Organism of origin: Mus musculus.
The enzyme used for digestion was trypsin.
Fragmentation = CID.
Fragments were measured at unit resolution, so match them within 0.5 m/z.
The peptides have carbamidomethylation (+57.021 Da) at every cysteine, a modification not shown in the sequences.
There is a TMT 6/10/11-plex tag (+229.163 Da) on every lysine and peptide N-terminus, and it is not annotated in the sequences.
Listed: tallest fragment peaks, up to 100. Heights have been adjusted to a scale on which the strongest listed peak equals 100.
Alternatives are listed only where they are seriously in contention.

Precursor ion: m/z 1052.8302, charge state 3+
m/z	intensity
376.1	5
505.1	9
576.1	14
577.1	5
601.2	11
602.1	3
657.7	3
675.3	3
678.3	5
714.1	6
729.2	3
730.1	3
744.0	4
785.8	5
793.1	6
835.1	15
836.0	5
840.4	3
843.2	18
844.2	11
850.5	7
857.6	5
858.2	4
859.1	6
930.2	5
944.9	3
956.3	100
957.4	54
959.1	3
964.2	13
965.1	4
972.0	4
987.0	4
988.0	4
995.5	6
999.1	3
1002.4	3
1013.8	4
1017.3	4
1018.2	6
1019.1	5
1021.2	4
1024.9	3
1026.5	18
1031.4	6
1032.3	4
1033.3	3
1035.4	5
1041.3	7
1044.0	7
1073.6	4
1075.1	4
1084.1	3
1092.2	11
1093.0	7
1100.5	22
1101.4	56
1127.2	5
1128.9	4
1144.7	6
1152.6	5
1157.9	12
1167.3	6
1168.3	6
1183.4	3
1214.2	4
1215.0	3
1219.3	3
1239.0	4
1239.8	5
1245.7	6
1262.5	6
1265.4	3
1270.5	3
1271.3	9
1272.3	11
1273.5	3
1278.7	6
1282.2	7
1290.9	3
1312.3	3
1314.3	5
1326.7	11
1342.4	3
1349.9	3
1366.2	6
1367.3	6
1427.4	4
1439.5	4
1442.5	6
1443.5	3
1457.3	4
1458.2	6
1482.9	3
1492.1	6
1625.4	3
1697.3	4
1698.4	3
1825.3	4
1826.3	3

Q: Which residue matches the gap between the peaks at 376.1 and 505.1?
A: Difference 129.0, in line with glutamate (E) (residue mass 129.0).

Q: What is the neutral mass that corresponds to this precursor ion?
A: (m/z − 1.00728) × 3 = 3155.469 Da.

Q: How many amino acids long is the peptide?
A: 26 residues.

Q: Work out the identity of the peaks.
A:
376.1,y3 +NSR
505.1,y4 +E
576.1,y5 +A
835.1,y7 +CV
964.2,y8 +E
1127.2,y9 +Y
1271.3,y11 +GS
1342.4,y12 +A
1457.3,y13 +D
729.2,y13^2+
1101.4,y19^2+
1157.9,y20^2+ +I
601.2,b4
714.1,b5 +L
843.2,b6 +E
956.3,b7 +I
1167.3,b9 +PN
1442.5,b11 +FQ
1290.9,b21^2+
1326.7,b22^2+ +A
1092.2,y19-NH3^2+ or y19-H2O^2+
577.1,y5 iso1
602.1,b4 iso1
836.0,y7 iso1
844.2,b6 iso1
957.4,b7 iso1
965.1,y8 iso1
1168.3,b9 iso1
1443.5,b11 iso1

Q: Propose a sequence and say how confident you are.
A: SNGILEIPNFQQEDAGSYECVAENSR (confident, 99%)

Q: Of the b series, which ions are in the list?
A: b4, b5, b6, b7, b9, b11, b21 and b22.

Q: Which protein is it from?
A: Contactin-4 (Cntn4, Q69Z26), residues 276 to 301.